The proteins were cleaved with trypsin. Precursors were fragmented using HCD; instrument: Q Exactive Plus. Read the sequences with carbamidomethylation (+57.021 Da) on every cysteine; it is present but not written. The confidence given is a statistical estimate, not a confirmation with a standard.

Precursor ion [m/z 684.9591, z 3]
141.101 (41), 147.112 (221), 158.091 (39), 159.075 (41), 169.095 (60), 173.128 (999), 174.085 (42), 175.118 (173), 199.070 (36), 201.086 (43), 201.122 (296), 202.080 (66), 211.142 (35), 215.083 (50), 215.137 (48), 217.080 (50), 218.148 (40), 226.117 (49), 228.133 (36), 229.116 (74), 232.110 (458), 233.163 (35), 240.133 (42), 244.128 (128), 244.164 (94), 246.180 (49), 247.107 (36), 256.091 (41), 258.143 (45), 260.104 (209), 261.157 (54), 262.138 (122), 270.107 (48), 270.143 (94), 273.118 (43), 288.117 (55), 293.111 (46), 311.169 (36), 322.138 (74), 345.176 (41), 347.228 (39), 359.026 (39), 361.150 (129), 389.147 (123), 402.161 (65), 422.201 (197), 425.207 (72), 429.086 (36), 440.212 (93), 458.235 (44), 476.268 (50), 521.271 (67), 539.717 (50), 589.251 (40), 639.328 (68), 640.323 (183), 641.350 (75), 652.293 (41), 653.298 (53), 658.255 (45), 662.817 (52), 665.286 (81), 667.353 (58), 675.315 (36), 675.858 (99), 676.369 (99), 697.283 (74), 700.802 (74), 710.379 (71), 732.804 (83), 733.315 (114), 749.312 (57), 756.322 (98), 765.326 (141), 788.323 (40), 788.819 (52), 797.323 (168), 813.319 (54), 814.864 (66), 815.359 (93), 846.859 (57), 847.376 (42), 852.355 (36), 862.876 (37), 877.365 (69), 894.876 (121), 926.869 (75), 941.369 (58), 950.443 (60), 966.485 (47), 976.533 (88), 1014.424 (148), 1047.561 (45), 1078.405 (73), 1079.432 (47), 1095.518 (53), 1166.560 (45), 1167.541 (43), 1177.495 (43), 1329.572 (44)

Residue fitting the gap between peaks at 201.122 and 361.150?
Taking the difference yields 160.028, in agreement with cysteine (C) with carbamidomethylation, residue mass 160.031.

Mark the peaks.
147.11 → y1
173.13 → a2
201.12 → b2
244.13 → y2-18
262.14 → y2
270.11 → internal EAS-18
288.12 → internal EAS
345.18 → y3-64
361.15 → b3
389.15 → internal CVE
539.72 → y8^2
589.25 → y9^2
665.29 → y11-64^2
697.28 → y11^2
700.80 → y12-64^2
732.80 → y12^2
749.31 → y6-64
765.33 → y13-64^2
788.32 → y13-18^2
788.82 → y13-17^2
797.32 → y13^2
813.32 → y6
814.86 → y14-64^2
815.36 → y14-64^2 iso1
846.86 → y14^2
877.37 → y7-64
894.88 → y15-64^2
926.87 → y15^2
941.37 → y7
1014.42 → y8-64
1078.41 → y8
1177.50 → y9
1329.57 → y11-64

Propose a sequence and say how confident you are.
* TVCVEASEVHQM[Oxidation]EQM[Oxidation]DK, firm, 99%
Likely co-fragmented peptide: NSAEQQAYSIEK [z=2] - b2 202.08, b3 273.12, b4 402.16, y4 476.27, y5 639.33, y8 966.49, y10 1166.56